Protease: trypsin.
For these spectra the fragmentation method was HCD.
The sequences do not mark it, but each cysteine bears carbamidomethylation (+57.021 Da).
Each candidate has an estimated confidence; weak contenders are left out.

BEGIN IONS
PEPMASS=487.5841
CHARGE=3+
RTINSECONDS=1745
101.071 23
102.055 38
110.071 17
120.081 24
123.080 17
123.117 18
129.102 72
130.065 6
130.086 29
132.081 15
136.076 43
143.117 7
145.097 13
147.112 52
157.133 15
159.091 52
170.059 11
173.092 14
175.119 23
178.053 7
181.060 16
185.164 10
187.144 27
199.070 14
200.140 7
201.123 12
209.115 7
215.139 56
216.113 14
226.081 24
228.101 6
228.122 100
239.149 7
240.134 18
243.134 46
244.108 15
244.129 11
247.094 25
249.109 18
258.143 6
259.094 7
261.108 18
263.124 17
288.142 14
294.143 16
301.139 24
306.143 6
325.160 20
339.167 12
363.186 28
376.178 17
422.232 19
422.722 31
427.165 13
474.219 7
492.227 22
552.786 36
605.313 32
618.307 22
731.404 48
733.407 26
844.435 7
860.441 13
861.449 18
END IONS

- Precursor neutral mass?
  Neutral mass: 1459.730 Da; formula: (m/z − 1.00728) × 3.

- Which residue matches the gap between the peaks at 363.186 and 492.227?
  Gap: 129.041 | Match: glutamate (E) | Residue mass: 129.043

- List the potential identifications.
  ENLGWQKLESEK, probability 99%

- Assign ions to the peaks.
  101.071 [imm Q] | 102.055 [a1] | 129.102 [y1-H2O] | 130.086 [y1-NH3] | 147.112 [y1] | 159.091 [imm W] | 173.092 [y3-H2O²⁺] | 226.081 [b2-H2O] | 258.143 [y2-H2O] | 339.167 [b3-H2O] | 363.186 [y3] | 422.232 [y7-H2O²⁺] | 422.722 [y7-NH3²⁺] | 474.219 [y4-H2O] | 492.227 [y4] | 552.786 [y9²⁺] | 605.313 [y5] | 733.407 [y6] | 844.435 [y7-NH3]

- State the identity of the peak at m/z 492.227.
  m/z 492.227 represents y4, namely the last 4 residues (ESEK), charge 1+.

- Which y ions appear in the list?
  y1, y3, y4, y5, y6 and y9.

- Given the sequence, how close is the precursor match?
  We calculate m/z 487.5842, so the error is -0.2 ppm.

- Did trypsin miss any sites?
  1, namely after K7.